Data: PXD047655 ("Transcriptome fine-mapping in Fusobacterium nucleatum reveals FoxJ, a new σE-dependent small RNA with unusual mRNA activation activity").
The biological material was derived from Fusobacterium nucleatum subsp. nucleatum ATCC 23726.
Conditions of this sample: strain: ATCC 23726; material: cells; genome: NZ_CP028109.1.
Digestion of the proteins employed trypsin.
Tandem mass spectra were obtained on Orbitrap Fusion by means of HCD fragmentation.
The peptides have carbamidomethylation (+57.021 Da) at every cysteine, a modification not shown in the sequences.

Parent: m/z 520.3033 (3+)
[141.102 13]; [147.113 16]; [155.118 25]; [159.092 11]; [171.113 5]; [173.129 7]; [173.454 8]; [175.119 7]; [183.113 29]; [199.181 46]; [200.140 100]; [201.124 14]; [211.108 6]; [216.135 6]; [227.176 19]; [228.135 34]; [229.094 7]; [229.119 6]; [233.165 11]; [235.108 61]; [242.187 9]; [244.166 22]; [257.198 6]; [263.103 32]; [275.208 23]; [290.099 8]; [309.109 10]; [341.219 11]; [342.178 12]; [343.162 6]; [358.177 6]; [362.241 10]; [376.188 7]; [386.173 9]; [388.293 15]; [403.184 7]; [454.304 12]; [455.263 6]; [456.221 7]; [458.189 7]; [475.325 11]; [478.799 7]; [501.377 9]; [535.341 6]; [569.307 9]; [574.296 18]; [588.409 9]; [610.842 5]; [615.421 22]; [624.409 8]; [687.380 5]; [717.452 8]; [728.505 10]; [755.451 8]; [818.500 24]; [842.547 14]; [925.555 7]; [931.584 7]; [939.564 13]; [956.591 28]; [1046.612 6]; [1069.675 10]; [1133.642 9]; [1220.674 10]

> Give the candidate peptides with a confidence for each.
- NIDFLNNLNILKK - 99%

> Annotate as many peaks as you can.
y1 = 147.113, y2 = 275.208, y3 = 388.293, y4 = 501.377, y5 = 615.421, y6 = 728.505, y7 = 842.547, y8 = 956.591, y8²⁺ = 478.799, y9 = 1069.675, y9²⁺ = 535.341, b2 = 228.135, b3 = 343.162, y2-H2O = 257.198, y8-NH3 = 939.564, b2-NH3 = 211.108, a2 = 200.140, internal LNI = 341.219, internal LNN = 342.178, internal IDF = 376.188, internal LNIL = 454.304, internal LNNL = 455.263, internal NNLN = 456.221